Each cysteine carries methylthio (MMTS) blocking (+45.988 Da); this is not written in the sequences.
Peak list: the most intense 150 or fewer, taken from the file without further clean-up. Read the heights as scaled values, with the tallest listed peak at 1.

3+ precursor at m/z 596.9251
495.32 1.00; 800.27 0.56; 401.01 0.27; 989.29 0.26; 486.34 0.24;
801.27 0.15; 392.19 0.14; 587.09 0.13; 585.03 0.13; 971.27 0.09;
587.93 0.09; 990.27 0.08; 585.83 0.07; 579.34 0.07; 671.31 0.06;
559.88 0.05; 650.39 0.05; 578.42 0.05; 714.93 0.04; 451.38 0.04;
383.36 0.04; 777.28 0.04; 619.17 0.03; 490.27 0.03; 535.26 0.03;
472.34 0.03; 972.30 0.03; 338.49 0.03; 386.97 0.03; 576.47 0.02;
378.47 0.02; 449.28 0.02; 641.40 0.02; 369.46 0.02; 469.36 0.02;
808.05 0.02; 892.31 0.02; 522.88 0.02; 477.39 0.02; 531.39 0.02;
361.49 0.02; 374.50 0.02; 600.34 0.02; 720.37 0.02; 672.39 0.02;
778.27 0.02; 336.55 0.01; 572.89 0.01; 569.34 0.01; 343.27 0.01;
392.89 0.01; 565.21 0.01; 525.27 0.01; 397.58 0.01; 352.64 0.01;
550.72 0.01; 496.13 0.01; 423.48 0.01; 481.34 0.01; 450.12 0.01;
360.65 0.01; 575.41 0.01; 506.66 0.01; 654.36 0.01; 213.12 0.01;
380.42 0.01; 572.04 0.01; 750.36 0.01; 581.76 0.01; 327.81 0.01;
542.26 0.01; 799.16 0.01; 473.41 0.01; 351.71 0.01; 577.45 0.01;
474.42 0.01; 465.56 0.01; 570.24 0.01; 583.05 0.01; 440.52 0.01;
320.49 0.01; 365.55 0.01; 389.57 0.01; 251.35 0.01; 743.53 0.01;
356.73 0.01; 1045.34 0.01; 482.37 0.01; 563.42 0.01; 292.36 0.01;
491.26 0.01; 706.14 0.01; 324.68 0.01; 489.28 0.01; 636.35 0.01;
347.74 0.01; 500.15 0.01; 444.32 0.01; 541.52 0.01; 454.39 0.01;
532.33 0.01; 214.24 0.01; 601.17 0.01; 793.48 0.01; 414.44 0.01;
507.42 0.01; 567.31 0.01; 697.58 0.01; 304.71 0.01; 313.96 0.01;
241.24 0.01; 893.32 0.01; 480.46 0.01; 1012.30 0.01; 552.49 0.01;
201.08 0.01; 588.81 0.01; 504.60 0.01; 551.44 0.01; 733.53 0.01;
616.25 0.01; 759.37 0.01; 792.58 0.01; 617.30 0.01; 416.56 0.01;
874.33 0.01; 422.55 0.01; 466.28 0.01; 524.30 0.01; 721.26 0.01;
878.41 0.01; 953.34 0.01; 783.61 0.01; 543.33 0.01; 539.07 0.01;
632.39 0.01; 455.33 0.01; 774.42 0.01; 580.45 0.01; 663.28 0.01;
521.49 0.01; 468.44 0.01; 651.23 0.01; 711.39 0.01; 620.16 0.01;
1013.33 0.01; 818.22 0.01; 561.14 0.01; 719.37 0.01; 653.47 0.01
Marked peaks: 490.27 = y4, 619.17 = y5 +E, 777.28 = y7 +GT, 989.29 = y9 +PD, 495.32 = y9++, 559.88 = y10++ +E, 671.31 = b6, 800.27 = b7 +E, 401.01 = b7++, 449.28 = b8++ +P, 535.26 = b10++ +DG, 971.27 = y9-H2O, 486.34 = y9-H2O++, 641.40 = b12-H2O++, 491.26 = y4 isotope, 620.16 = y5 isotope, 672.39 = b6 isotope, 778.27 = y7 isotope, 801.27 = b7 isotope, 990.27 = y9 isotope
Possible sequences:
* GREEQAEPDGTEEGER, firm, 99%
Calculated monoisotopic mass: 1787.7558 Da
Error: -1.3 ppm
Bonds covered: 7 of 15
Source protein: Myosin heavy chain, muscle (BEMITA_LOCUS1370, A0A9P0A0Z4)
Location: 369-384
Measured neutral mass: 1787.753 Da
Residues the ladder does not order: G1-A6, E13-R16

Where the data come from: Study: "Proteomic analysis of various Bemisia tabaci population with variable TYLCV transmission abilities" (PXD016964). Organism: Bemisia tabaci. Recorded for this sample: material: whole adult insects; medium: cotton seedlings. Enzyme: trypsin. Data were collected on LTQ Orbitrap Velos. Fragment tolerance: 0.5 m/z.